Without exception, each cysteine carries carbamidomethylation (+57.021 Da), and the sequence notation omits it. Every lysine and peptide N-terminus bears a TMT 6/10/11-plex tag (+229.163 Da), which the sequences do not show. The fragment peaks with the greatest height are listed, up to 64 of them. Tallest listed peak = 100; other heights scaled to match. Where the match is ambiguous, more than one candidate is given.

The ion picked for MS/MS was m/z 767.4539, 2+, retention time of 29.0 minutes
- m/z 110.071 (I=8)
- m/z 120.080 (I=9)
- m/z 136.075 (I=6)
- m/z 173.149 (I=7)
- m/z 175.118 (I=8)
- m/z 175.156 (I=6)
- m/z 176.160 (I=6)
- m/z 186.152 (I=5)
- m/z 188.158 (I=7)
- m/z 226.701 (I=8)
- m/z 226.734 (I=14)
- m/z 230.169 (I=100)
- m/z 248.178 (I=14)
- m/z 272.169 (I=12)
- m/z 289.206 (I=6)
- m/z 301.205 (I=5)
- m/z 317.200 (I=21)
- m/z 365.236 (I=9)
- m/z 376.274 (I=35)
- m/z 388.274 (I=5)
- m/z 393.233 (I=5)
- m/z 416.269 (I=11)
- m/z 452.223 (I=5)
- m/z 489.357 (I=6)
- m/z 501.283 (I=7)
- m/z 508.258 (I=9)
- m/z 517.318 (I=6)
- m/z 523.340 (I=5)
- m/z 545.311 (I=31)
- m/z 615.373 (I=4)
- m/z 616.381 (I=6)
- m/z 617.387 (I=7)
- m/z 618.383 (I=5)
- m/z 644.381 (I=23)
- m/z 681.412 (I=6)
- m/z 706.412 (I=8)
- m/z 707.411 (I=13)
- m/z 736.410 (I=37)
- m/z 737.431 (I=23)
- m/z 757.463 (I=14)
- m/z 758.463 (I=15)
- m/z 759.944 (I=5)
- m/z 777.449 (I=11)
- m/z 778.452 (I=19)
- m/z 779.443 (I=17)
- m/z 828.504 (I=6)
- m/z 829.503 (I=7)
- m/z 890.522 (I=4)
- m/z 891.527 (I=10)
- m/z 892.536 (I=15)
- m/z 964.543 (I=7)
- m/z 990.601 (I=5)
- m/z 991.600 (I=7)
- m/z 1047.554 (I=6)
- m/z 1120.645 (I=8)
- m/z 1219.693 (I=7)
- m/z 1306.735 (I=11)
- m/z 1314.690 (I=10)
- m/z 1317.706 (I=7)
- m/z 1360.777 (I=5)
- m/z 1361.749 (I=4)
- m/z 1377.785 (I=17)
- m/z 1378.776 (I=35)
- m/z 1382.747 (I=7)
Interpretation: SVEVIAGCLK
Estimated probability: 0.99
Modifications: only the fixed ones
Theoretical neutral mass: 1532.9002 Da
Error: -4.5 ppm
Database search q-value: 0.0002
Explained peaks: 376.274 [y1]; 489.357 [y2]; 706.412 [y4]; 777.449 [y5]; 890.522 [y6]; 317.200 [b1]; 416.269 [b2]; 545.311 [b3]; 644.381 [b4]; 757.463 [b5]; 828.504 [b6]; 289.206 [a1]; 388.274 [a2]; 517.318 [a3]; 616.381 [a4]; 230.169 [tag ion]

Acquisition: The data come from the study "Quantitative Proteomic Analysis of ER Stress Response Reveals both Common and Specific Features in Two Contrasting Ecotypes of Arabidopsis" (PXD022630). Organism of origin: Arabidopsis thaliana. Sample conditions: material: whole seedlings. The proteins underwent trypsin digestion. Acquired on Q Exactive with HCD.